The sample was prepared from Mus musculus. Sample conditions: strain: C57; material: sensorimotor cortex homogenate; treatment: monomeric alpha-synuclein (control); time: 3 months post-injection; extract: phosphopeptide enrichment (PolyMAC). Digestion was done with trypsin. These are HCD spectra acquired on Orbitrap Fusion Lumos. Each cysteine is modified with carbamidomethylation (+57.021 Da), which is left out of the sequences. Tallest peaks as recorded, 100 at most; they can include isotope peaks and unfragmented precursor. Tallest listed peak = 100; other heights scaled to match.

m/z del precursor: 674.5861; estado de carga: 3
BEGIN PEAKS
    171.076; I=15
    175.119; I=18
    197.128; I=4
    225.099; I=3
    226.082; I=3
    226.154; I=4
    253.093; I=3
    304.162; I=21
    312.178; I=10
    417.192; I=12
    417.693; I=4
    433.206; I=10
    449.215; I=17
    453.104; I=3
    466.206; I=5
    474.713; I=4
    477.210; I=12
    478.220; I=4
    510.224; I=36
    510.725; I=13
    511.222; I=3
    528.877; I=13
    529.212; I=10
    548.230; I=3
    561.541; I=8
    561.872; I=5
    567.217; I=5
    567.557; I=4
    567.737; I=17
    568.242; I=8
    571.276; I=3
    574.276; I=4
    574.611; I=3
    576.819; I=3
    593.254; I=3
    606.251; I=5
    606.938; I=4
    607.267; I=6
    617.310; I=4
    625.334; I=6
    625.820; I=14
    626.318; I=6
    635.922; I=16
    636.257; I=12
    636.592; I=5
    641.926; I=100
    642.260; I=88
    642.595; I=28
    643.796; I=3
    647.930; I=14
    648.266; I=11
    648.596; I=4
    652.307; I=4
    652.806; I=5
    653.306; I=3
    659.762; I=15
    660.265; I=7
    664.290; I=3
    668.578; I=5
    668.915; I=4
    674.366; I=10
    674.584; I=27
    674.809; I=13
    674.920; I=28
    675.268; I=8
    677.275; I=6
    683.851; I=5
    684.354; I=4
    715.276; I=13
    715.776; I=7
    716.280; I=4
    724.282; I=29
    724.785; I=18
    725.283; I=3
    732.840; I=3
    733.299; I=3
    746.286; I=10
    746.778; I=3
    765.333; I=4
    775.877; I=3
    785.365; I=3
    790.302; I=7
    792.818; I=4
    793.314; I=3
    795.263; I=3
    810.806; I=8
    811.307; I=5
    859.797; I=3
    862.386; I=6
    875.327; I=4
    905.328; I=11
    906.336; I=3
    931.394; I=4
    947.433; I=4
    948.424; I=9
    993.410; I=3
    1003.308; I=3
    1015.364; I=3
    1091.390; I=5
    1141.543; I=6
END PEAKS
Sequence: (-17.03)-QLDHES(+79.97)DDADREDEER, almost certain
Mods: cyclisation to pyroglutamate on the N-terminus and phosphorylation on S6 | Chemical formula: C75H113N24O40P | Monoisotopic mass: 2020.7284 Da | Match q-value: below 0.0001 | Protein's organism: Mus musculus | Observed mass: 2020.736 Da | Residues the ladder does not order: Q1-H4, S6-D7
Matched peaks: y1 175.12 | a2 197.13 | internal-DH-CO 225.10 | internal-DH 253.09 | y2 304.16 | y6(2+) 417.19 | y6(2+) isotope 417.69 | y3 433.21 | a4 449.22 | y7(2+) 474.71 | b4 477.21 | y8(2+) 510.22 | y8(2+) isotope 510.73 | y8(2+) 2nd isotope 511.22 | y4 548.23 | y9(2+) 567.74 | y9(2+) isotope 568.24 | b5 606.25 | precursor-H3PO4(3+) 641.93 | precursor-H3PO4(3+) isotope 642.26 | precursor-H3PO4(3+) 2nd isotope 642.60 | y11-H3PO4(2+) 659.76 | y11-H3PO4(2+) isotope 660.27 | precursor-H2O(3+) 668.58 | precursor-H2O(3+) isotope 668.92 | precursor(3+) 674.58 | precursor(3+) isotope 674.92 | y5 677.28 | y12-H3PO4(2+) 724.28 | y12-H3PO4(2+) isotope 724.79 | y12-H3PO4(2+) 2nd isotope 725.28 | b13-H3PO4(2+) 746.29 | b7-H3PO4 790.30 | y13-H3PO4(2+) 792.82 | y13-H3PO4(2+) isotope 793.31 | b13(2+) 795.26 | b14-H3PO4(2+) 810.81 | b14-H3PO4(2+) isotope 811.31 | b14(2+) 859.80 | b15-H3PO4(2+) 875.33 | b8-H3PO4 905.33 | b8-H3PO4 isotope 906.34 | b8 1003.31 | b10-H3PO4 1091.39